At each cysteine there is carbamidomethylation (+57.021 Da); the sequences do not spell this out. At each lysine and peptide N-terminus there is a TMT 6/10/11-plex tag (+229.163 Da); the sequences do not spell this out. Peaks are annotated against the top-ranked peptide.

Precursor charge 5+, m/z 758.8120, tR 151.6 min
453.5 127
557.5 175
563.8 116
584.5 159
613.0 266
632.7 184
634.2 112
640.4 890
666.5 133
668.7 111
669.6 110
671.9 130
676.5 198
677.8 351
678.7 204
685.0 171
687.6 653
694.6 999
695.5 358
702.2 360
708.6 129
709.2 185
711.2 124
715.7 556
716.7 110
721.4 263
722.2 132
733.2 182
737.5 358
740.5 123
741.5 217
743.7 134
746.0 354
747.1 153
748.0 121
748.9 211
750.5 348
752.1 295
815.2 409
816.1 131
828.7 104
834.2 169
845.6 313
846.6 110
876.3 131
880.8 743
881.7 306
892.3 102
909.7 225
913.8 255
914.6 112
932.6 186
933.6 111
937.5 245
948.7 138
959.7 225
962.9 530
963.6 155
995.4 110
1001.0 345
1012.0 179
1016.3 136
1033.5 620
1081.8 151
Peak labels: [(845.6, "y8"), (932.6, "y9 +S"), (702.2, "y11++ +KL"), (815.2, "y13++ +LI"), (880.8, "y14++ +M"), (962.9, "y24+++"), (557.5, "b3 +IIT"), (694.6, "b4 +H"), (453.5, "b6++ +PN"), (834.2, "b13++"), (959.7, "b15++ +ND(na)"), (1016.3, "b16++ +I"), (1081.8, "b17++ +M"), (676.5, "b4-H2O"), (695.5, "b4 iso1"), (846.6, "y8 iso1"), (933.6, "y9 iso1")]
Candidates:
  IITHPNFNGNTLDNDIMLIKLSSPATLNSR and a sodium ion in place of a proton (+21.982 Da), position not fixed by the fragments (toss-up, 40%)
Observed mass: 3789.024 Da

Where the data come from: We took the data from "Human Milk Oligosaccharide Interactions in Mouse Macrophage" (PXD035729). The biological material was derived from Mus musculus. The sample: strain: RAW 264.7; material: macrophage cells; extract: streptavidin enrichment of probe-crosslinked proteins. Digestion of the proteins employed trypsin. The technique used to fragment the peptides was CID. Fragment masses are of low resolution, good to about 0.5 m/z.